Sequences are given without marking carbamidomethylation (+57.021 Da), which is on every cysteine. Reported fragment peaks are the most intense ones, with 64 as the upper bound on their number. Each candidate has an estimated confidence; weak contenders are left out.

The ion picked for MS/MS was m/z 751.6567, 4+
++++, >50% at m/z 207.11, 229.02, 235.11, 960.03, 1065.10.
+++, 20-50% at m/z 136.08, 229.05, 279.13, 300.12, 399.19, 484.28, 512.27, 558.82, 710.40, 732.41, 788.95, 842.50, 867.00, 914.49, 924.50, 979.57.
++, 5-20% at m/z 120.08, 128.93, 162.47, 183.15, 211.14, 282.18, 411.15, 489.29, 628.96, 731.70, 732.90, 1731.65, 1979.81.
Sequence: AYEPDSVLPLADGVLSFIHHQIIELAR, probable
Modified residues: none
Formula: C138H215N35O40
Calculated mass: 3002.5866 Da
Backbone bonds with an ion: 10 of 26
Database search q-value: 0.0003
Source protein: Microtubule-associated serine/threonine-protein kinase 1 (MAST1, Q9Y2H9)
Location: 203-229
Residues the ladder does not order: A1-Y2, E3-L8, P9-L10, G13-V14, S16-I18, Q21-R27
Peak labels:
- 120.08: immonium F
- 136.08: immonium Y
- 183.15: int LP-CO
- 207.11: a2
- 211.14: int LP
- 235.11: b2
- 282.18: int PLA
- 300.12: int PDS
- 399.19: int PDSV
- 512.27: int PDSVL
- 558.82: y9++
- 710.40: y19+++
- 732.41: y12++
- 788.95: y13++
- 842.50: y7
- 867.00: y15++
- 924.50: y16++
- 960.03: y17++
- 979.57: y8
- 1065.10: y19++

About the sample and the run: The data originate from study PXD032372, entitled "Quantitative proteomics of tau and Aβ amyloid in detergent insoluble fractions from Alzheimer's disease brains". The sample was obtained from Homo sapiens. The sample: material: frontal cortex; clinical group: Alzheimer's disease. Digestion was done with trypsin. Instrument: Orbitrap Eclipse (fragmentation by HCD).